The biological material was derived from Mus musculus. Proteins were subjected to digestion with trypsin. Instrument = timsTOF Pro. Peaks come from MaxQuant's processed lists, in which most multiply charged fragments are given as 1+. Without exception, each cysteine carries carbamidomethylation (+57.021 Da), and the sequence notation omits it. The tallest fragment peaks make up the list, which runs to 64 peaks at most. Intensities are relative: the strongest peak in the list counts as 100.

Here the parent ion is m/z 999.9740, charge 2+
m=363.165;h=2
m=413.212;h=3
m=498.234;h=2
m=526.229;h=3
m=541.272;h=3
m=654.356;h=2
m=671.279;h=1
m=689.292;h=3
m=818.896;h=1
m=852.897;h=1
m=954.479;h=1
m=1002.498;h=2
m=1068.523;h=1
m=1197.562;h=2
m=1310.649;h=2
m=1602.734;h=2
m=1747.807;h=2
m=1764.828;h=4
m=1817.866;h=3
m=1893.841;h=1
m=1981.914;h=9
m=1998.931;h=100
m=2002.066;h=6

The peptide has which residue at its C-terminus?
Lysine [K].

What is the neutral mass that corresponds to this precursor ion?
The expression (m/z − 1.00728) × 2 evaluates to 1997.933 Da.

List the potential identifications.
SFQYYLENNWLQHEK
Posterior probability: 0.99
Alternative assignments: nothing close

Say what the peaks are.
b3+ at 363.165; y3+ at 413.212; a4+ at 498.234; b4+ at 526.229; y4+ at 541.272; y5+ at 654.356; b5-H2O+ at 671.279; b5+ at 689.292; y12++ at 818.896; y7+ at 954.479; y8+ at 1068.523; y9+ at 1197.562; y10+ at 1310.649; y13-NH3+ at 1747.807; y13+ at 1764.828; precursor+ at 1998.931

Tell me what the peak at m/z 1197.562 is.
It is y9+ at m/z 1197.562: the last 9 residues (ENNWLQHEK), charge 1+.

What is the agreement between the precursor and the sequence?
From the calculated m/z, 999.9709, an error of +3.1 ppm follows.

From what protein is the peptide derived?
Small ribosomal subunit protein mS29 (Dap3, Q9ER88), residues 349 to 363.